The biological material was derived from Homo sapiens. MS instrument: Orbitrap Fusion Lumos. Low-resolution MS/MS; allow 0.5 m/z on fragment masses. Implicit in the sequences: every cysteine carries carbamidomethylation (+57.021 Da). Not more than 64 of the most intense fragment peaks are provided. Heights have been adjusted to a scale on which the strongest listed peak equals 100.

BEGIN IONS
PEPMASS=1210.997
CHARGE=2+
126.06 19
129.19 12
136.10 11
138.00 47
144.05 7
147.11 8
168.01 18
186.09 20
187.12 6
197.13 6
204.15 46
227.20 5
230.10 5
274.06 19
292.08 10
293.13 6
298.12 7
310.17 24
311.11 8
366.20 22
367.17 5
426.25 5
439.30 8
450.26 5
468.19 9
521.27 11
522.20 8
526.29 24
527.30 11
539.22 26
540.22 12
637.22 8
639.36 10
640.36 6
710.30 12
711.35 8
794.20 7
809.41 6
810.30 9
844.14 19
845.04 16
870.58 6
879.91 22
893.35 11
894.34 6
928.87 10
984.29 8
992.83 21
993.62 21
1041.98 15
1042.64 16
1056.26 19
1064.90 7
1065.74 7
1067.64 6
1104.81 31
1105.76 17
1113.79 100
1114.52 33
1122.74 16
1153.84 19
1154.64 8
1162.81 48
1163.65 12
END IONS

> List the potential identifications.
{"DGS(ph)PEAPAS(ph)PEREEVALSEYK": "98%"}

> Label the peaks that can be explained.
129.19 = y1-H2O, 136.10 = Y immonium, 147.11 = y1, 292.08 = y2-H2O, 310.17 = y2, 439.30 = y3, 468.19 = b5-H3PO4, 526.29 = y4, 527.30 = y4 isotope, 539.22 = b6-H3PO4, 540.22 = b6-H3PO4 isotope, 637.22 = b6, 639.36 = y5, 710.30 = y6, 809.41 = y7, 844.14 = y15-H3PO4++ or y14++, 992.83 = y17++ or y18-H3PO4++, 1067.64 = y9, 1104.81 = y20-H3PO4++

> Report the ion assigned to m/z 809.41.
m/z 809.41 is y7: the last 7 residues (VALSEYK), charge 1+.